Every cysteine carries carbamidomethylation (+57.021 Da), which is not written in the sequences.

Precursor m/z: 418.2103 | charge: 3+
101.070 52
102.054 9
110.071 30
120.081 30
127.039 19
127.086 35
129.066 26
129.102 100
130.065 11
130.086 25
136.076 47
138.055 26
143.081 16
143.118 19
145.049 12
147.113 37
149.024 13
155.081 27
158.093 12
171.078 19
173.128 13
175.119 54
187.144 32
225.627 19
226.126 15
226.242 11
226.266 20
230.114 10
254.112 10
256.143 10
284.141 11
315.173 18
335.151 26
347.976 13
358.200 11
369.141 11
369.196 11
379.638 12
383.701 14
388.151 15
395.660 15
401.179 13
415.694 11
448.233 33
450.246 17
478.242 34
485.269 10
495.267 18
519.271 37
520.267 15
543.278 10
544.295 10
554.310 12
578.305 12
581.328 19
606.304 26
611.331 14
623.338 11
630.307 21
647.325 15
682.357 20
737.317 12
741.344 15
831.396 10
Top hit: SRAYQQALCR
Confidence in the match: firm
Also possible: none in contention
Molecular formula: C51H85N19O16S
Error: -4.1 ppm
Explained intensity: 31%
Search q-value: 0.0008
Measured neutral mass: 1251.609 Da
What each peak is: Imm-Q at 101.070, Imm-Y at 136.076, b3++ at 158.093, y1 at 175.119, b3 at 315.173, y2 at 335.151, y3 at 448.233, a4 at 450.246, b4 at 478.242, y4 at 519.271, a5 at 578.305, b5 at 606.304, y5-NH3 at 630.307, y5 at 647.325

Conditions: The protein sample was treated with trypsin for digestion. Tandem mass spectra were obtained on Orbitrap Exploris 480.